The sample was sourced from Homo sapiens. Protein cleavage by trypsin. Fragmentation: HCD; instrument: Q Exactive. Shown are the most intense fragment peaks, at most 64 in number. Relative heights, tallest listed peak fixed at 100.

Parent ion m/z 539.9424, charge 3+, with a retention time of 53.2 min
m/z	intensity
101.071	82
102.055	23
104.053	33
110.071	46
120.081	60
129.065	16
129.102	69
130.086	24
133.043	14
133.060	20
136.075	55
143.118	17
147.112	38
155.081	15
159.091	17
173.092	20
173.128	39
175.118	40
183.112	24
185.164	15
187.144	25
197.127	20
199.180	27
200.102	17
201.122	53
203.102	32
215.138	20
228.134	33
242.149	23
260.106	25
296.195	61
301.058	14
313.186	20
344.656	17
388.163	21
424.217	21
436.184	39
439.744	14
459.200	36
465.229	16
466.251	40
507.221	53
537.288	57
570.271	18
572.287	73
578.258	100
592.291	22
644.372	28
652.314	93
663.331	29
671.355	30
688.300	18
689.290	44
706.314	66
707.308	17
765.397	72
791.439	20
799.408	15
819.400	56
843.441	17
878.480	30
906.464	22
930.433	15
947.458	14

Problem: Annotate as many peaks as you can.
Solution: 147.112: y1, 436.184: y3, 507.221: y4, 578.258: y5, 706.314: y6, 819.400: y7, 947.458: y8, 260.106: b2, 388.163: b3, 459.200: b4, 572.287: b5, 671.355: b6, 799.408: b7, 129.102: y1-H2O, 130.086: y1-NH3, 688.300: y6-H2O, 689.290: y6-NH3, 344.656: y6-H2O 2+, 930.433: y8-NH3, 465.229: y8-H2O 2+, 313.186: int. QAL, 101.071: Q immonium, 102.055: E immonium, 104.053: M immonium, 133.043: C(cam) immonium

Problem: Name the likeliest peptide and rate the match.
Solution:
1. MQQALVQLQAAC[Carbamidomethyl]EK, very strong